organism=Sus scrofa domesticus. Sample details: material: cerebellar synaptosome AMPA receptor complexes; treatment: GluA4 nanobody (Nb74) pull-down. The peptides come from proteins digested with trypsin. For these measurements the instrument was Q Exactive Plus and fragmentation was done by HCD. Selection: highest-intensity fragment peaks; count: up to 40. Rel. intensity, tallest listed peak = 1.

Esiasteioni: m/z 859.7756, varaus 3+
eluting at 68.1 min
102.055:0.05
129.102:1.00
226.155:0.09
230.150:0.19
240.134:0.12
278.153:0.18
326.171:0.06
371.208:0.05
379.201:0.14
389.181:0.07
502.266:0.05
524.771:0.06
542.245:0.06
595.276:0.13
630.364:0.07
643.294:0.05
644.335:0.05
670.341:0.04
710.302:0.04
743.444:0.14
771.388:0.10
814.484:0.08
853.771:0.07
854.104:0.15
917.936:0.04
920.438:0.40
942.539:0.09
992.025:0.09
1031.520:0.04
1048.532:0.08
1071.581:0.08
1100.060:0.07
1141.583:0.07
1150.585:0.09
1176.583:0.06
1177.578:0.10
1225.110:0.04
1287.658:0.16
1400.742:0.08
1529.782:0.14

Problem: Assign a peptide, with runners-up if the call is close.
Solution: {"KPYQLIAQESEIEKPIDSETKM": 0.99}

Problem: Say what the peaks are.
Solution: 102.055: imm E, 226.155: b2, 230.150: int(TK), 278.153: y2, 326.171: int(PID), 371.208: b3-H2O, 379.201: y3, 389.181: int(PYQ), 502.266: int(PYQL), 524.771: y9++, 542.245: int(PIDSE), 595.276: y5, 630.364: b5, 643.294: int(PIDSET), 644.335: b11++, 710.302: y6, 743.444: b6, 814.484: b7, 853.771: prec-H2O+++, 854.104: prec-NH3+++, 917.936: y16++, 920.438: y8, 942.539: b8, 992.025: b17++, 1048.532: y9, 1071.581: b9, 1100.060: b19++, 1141.583: b10-NH3, 1150.585: b20++, 1176.583: y20++, 1177.578: y10, 1225.110: y21++, 1287.658: b11, 1400.742: b12, 1529.782: b13

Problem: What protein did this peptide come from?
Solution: Amino acid transporter (H6TB56), residues 521 to 542 (other genes whose proteins hold it: 2).

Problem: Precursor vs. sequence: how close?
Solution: The calculated value is m/z 859.7754, and the resulting error is +0.2 ppm.

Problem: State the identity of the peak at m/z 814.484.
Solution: m/z 814.484: b7, the first 7 residues (KPYQLIA), charge 1+.

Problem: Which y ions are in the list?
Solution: y2, y3, y5, y6, y8, y9, y10, y16, y20 and y21.